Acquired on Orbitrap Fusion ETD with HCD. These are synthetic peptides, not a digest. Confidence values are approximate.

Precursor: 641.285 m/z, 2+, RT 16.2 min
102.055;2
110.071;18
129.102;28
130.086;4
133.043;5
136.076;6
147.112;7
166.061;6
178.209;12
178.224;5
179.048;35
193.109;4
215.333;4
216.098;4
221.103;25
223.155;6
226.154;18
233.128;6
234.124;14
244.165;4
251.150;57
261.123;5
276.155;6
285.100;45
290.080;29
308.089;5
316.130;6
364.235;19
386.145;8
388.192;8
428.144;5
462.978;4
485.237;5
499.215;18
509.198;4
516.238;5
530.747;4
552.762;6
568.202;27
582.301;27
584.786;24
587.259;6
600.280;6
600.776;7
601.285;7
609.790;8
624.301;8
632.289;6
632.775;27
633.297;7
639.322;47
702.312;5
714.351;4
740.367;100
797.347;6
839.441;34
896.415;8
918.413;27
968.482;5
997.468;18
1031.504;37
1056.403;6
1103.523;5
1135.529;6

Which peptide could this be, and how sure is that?
M[Oxidation]HTVKTPYEC[Carbamidomethyl]
Posterior probability: 0.99
Competing matches: none

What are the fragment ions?
102.055 -> immonium E; 110.071 -> immonium H; 133.043 -> immonium C(cam); 136.076 -> immonium Y; 179.048 -> y1; 221.103 -> b2-CH4SO; 285.100 -> b2; 290.080 -> y2-H2O; 308.089 -> y2; 386.145 -> b3; 568.202 -> y4; 632.289 -> precursor-H2O++; 632.775 -> precursor-NH3++; 714.351 -> b6; 797.347 -> y6; 896.415 -> y7; 997.468 -> y8; 1103.523 -> b9

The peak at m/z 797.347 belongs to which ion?
Ion: y6. m/z: 797.347. Corresponds to the last 6 residues (KTPYEC), charge 1+.

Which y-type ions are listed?
y1, y2, y4, y6, y7 and y8.

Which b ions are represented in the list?
b2, b3, b6 and b9.